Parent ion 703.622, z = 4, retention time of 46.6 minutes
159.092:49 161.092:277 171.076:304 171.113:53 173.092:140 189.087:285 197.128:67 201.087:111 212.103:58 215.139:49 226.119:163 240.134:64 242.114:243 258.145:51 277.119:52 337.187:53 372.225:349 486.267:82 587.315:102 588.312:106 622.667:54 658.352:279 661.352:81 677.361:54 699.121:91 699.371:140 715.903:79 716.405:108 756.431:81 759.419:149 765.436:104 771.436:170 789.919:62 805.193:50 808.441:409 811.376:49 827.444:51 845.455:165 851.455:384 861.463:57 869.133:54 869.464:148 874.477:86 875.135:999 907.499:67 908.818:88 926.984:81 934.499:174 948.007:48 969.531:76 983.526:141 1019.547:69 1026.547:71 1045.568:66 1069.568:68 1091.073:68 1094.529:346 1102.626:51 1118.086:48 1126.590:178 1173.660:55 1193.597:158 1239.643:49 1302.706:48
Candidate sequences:
  STAEFEIVRSIKEKVC[Carbamidomethyl]YLATNPQK (0.99)
PTMs: carbamidomethylation on C16
Chemical formula: C124H203N33O39S
Monoisotopic mass: 2810.4637 Da
Cleavages seen: 16 of 23
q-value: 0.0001
Protein match: Actin-related protein 1 (Arp1, P45889)
Location: 207-230
Species: Drosophila melanogaster
Stretches of unproven order: I7-I11, K12-E13, P22-K24
Annotation: 161.09: a2, 171.08: b2-H2O, 173.09: int. TA, 189.09: b2, 201.09: int. AE, 212.10: int. NP, 226.12: int. PQ, 242.11: b3-H2O, 258.15: y2-NH3, 277.12: int. EF, 372.23: y3, 486.27: y4, 587.32: y5, 658.35: y6, 661.35: y11^2, 699.12: p-H2O^4, 699.37: p-NH3^4, 716.41: y18^3, 759.42: y19^3, 771.44: y7, 789.92: y13^2, 808.44: y20^3, 851.46: y21^3, 875.14: y22^3, 908.82: y23^3, 934.50: y8, 1094.53: y9, 1193.60: y10

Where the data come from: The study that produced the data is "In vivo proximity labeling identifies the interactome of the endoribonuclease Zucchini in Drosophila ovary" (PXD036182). Derived from Drosophila melanogaster. Sample conditions: material: ovary; genotype: transgenic Zucchini-TurboID; treatment: bait: Zucchini-TurboID; extract: streptavidin-enriched biotinylated peptides. Digestion of the proteins employed trypsin. Spectra from Orbitrap Eclipse, fragmentation method HCD.